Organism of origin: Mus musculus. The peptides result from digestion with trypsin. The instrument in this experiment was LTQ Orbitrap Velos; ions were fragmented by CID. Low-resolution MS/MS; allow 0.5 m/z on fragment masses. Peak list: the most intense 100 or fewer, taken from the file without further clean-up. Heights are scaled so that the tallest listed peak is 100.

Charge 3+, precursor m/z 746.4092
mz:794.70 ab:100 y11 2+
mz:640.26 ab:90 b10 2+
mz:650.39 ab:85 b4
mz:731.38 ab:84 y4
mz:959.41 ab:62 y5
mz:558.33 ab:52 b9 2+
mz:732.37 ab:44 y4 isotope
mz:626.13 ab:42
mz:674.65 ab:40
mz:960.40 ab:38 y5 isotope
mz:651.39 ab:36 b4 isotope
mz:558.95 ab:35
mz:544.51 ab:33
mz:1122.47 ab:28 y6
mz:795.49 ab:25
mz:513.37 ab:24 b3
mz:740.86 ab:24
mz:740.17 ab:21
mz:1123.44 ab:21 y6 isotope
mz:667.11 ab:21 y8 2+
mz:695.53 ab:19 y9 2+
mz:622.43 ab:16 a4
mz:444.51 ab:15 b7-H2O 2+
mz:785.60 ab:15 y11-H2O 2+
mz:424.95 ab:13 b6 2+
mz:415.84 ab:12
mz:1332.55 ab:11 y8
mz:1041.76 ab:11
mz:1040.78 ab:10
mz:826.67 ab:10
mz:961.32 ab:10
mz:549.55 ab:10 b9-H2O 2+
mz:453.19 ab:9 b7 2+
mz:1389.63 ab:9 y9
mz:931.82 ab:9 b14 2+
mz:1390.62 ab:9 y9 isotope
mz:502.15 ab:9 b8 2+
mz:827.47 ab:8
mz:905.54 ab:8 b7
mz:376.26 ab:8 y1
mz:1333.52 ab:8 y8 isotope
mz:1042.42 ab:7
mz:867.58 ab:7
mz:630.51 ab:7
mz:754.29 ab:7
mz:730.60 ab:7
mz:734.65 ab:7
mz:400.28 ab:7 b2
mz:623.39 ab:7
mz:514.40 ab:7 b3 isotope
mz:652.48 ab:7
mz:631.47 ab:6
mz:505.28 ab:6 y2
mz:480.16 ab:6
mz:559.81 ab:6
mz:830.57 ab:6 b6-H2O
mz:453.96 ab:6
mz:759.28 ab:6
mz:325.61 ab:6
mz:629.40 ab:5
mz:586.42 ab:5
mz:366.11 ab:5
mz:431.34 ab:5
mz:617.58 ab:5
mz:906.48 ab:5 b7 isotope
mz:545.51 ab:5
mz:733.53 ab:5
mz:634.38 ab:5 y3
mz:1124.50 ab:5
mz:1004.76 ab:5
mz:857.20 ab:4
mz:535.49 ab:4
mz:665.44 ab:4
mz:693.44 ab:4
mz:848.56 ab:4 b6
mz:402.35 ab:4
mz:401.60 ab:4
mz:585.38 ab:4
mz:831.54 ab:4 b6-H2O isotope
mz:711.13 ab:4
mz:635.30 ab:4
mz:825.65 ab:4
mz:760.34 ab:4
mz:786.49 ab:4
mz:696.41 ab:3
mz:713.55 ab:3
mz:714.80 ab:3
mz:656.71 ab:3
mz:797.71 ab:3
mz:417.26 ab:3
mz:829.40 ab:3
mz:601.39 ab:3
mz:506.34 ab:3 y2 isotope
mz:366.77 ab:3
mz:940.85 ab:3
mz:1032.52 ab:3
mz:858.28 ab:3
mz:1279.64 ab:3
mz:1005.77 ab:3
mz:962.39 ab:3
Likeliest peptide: [TMT6plex]-AVLHPTGPLYC[Nethylmaleimide]PEEK[TMT6plex] (confidence 99%)
Calculated mass: 2236.1968 Da
Bonds covered: 12 of 14
Protein match: Mitochondrial Rho GTPase 1 (Rhot1, Q8BG51)
Position in protein: 178-192
Species: Mus musculus
Neutral mass: 2236.206 Da
Residues whose order the peaks leave open: A1-V2, P5-T6